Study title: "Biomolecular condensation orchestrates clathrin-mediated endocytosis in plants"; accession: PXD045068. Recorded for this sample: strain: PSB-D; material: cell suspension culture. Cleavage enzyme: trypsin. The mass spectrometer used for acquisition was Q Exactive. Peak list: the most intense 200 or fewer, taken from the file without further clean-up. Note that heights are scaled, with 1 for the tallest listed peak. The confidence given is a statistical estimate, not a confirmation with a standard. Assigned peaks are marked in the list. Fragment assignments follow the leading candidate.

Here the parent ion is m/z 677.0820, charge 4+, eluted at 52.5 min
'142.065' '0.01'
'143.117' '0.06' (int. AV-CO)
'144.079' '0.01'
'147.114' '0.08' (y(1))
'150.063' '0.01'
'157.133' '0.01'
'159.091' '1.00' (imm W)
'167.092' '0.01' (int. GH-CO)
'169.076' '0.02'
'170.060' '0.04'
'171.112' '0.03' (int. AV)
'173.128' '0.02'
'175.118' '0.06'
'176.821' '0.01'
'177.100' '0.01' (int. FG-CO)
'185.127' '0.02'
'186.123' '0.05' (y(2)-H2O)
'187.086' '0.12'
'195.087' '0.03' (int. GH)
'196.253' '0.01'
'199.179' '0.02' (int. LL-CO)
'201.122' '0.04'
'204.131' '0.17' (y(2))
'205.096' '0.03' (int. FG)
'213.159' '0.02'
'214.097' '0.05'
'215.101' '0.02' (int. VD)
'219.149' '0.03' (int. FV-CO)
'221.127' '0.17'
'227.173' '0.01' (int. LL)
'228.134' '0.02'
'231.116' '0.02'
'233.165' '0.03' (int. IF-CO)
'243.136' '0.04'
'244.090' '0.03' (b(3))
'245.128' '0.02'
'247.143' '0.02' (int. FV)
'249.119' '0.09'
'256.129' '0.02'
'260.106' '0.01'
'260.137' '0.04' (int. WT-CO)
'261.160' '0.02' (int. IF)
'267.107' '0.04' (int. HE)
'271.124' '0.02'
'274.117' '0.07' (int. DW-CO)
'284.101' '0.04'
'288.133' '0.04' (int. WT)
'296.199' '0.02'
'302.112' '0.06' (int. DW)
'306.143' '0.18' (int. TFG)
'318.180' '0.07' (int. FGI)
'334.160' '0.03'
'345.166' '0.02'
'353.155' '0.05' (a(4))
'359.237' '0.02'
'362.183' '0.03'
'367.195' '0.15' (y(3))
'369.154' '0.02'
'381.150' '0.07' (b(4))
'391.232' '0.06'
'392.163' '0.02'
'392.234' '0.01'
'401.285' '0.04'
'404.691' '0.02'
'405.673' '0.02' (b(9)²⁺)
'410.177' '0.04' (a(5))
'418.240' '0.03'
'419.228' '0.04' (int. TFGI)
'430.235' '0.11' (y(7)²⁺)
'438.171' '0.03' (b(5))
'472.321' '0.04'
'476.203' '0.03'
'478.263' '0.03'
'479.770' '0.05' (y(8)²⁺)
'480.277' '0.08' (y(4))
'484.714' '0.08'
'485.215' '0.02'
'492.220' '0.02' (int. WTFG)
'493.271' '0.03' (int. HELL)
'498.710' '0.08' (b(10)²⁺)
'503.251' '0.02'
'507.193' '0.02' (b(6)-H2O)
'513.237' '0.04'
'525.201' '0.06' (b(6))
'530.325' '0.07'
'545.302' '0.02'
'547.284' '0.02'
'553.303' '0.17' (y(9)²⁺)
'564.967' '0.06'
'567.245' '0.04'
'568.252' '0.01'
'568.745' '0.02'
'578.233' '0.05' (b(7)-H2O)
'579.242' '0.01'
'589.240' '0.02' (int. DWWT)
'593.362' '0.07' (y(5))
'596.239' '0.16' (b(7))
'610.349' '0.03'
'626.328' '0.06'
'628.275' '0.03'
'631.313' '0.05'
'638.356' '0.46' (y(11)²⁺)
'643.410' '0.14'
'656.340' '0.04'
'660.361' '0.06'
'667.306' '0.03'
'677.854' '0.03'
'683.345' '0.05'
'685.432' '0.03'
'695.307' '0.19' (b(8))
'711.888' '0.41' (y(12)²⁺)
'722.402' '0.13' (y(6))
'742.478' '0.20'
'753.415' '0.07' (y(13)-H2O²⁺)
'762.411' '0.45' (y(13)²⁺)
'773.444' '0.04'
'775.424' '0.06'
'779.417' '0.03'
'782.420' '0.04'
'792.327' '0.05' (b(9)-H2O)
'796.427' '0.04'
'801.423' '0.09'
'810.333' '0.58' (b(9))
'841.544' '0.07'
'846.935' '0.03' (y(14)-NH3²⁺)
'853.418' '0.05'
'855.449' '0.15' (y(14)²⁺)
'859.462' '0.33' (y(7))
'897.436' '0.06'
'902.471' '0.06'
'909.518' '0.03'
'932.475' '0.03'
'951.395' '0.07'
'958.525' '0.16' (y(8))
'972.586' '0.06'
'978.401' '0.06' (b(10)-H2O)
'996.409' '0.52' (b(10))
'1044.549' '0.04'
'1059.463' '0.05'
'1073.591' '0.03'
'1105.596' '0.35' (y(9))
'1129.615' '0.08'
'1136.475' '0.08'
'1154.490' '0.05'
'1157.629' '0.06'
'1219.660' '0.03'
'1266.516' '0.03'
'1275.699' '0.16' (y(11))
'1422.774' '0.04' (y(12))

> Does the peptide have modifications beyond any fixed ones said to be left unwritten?
No, nothing to report.

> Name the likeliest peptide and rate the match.
GEGHGSAVDWWTFGIFVHELLYGK
Confidence: almost certain